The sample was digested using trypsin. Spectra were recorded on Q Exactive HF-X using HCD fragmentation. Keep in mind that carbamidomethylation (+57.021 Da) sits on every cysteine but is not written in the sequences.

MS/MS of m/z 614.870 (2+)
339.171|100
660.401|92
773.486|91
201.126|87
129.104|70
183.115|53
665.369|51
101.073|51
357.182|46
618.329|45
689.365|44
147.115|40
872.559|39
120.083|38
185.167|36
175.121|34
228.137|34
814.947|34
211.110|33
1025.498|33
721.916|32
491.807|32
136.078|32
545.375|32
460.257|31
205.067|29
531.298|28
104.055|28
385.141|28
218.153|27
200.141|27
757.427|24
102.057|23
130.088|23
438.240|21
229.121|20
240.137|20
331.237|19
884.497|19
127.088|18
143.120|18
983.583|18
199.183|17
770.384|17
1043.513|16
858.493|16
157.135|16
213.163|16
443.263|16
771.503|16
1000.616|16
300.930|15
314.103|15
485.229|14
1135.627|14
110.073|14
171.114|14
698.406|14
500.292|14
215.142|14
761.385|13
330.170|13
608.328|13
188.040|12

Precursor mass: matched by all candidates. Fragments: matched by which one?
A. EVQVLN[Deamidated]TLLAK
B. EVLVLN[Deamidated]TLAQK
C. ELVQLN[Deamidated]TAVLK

A.

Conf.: almost certain
Identified fragments:
* 339.171 = b(3)-H2O
* 660.401 = y(6)
* 773.486 = y(7)
* 201.126 = a(2)
* 129.104 = y(1)-H2O
* 101.073 = immonium Q
* 357.182 = b(3)
* 147.115 = y(1)
* 872.559 = y(8)
* 211.110 = b(2)-H2O
* 491.807 = y(9)-H2O++
* 545.375 = y(5)
* 218.153 = y(2)
* 200.141 = y(2)-H2O
* 102.057 = a(1)
* 130.088 = y(1)-NH3
* 438.240 = b(4)-H2O
* 229.121 = b(2)
* 331.237 = y(3)
* 983.583 = y(9)-NH3
* 1000.616 = y(9)
* 330.170 = internal-LN[Deamidated]T